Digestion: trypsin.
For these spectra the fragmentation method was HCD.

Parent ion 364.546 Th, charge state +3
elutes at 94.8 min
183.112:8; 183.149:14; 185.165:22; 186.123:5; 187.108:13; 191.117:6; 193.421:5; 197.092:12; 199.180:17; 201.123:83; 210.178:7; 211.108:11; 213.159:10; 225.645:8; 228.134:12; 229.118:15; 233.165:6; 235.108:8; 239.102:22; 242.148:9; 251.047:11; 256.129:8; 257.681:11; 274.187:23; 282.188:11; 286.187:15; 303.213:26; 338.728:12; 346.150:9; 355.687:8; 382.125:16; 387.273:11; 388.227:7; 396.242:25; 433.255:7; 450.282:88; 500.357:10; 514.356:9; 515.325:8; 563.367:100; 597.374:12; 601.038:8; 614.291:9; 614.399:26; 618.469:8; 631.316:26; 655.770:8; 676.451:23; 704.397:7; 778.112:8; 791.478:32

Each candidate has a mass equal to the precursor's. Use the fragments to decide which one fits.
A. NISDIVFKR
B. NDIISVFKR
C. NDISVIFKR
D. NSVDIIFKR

D; NSVDIIFKR. Matched ions (b and y): 4 for A, 3 for B, 5 for C and 9 for D.

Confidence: 0.99
Ions assigned: y3++ = 225.645; y4++ = 282.188; y2-NH3+ = 286.187; y2+ = 303.213; y5++ = 338.728; y6++ = 396.242; y3-NH3+ = 433.255; y3+ = 450.282; y4+ = 563.367; y5+ = 676.451; y6+ = 791.478